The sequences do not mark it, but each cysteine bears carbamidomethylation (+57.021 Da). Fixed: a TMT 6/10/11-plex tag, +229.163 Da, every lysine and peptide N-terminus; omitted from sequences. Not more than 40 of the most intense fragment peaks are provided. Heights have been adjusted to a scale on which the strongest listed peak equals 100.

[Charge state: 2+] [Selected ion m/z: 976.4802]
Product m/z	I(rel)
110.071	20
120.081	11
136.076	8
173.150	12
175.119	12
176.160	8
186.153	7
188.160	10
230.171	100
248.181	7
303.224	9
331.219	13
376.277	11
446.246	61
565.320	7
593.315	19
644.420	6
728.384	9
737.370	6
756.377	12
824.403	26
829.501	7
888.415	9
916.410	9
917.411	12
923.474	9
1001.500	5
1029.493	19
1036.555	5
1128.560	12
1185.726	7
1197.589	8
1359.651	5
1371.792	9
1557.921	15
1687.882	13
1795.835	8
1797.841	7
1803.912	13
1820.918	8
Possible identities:
* TDFYCLVSKDDM 0.99
Theoretical neutral mass: 1950.9473 Da; Precursor error: -0.7 ppm; Share of listed intensity explained: 68%; Bonds covered: 9 of 11; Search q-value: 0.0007; Protein match: Single Ig IL-1-related receptor (SIGIRR, Q6IA17); Location: 399-410; Species: Homo sapiens; Precursor neutral mass: 1950.946 Da; Stretches of unproven order: K9-D10, D11-M12
Annotation: 230.171 -> intact tag, 446.246 -> b2+, 824.403 -> y5+, 593.315 -> b3+, 1029.493 -> b6+, 331.219 -> b1+, 1687.882 -> b10+, 1128.560 -> b7+, 756.377 -> b4+, 120.081 -> imm(F), 923.474 -> y6+, 303.224 -> a1+, 916.410 -> b5+, 888.415 -> a5+, 728.384 -> a4+, 136.076 -> imm(Y), 1197.589 -> b8-H2O+, 565.320 -> a3+, 737.370 -> y4+, 1359.651 -> y9+, 1036.555 -> y7+, 1001.500 -> a6+

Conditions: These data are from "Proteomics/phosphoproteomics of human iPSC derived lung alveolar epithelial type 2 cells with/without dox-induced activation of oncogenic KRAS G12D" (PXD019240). Organism of origin: Homo sapiens. Conditions of this sample: strain: iPSC line with NKX2-1 GFP and SFTPC tdTomato reporters; material: iPSC-derived alveolar epithelial type 2 cells; genotype: doxycycline-inducible KRAS G12D in AAVS1; extract: whole proteome; tmt mix: doxycycline vs vehicle. Digested with trypsin. Instrument = Q Exactive HF-X. Fragment peaks have been charge-reduced to 1+ wherever their charge could be determined.